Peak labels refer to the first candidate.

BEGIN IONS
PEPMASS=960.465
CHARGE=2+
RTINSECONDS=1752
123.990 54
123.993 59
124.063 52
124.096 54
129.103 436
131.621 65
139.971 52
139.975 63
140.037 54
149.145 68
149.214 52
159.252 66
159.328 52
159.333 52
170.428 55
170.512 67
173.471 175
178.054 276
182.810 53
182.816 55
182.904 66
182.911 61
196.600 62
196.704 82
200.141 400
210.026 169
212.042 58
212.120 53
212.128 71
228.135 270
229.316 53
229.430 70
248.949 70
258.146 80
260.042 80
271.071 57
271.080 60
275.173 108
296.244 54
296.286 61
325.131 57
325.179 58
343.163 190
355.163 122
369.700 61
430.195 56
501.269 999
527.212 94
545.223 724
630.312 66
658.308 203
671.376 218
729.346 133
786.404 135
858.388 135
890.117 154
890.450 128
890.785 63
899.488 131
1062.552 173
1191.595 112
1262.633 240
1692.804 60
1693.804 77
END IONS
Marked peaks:
275.173	y2 +QK
501.269	y4 +PE
671.376	y6 +GL
786.404	y7 +D
899.488	y8 +L
1062.552	y9 +Y
1191.595	y10 +E
1262.633	y11 +A
1692.804	y15
228.135	b2 +[Carbamidomethyl]-VA
343.163	b3 +D
430.195	b4 +S
545.223	b5 +D
658.308	b6 +I
729.346	b7 +A
858.388	b8 +E
258.146	y2-NH3
527.212	b5-H2O
129.103	a1
200.141	a2
630.312	a6
355.163	int(PEQ)
1693.804	y15+i
Peptide call: [Carbamidomethyl]-VADSDIAEYLDGLPEQK
Chance of being right: 75%
Alternative assignments: none found
Precursor neutral mass: 1918.915 Da

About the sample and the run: The sample material stems from Candidatus Kuenenia stuttgartensis. The sample: run type: fraction series; strain: CSTR1; material: cell extract; extract: size exclusion fraction F18 (0.5 mL); fraction: F18. Protease used: trypsin. For these measurements the instrument was Orbitrap Fusion and fragmentation was done by HCD.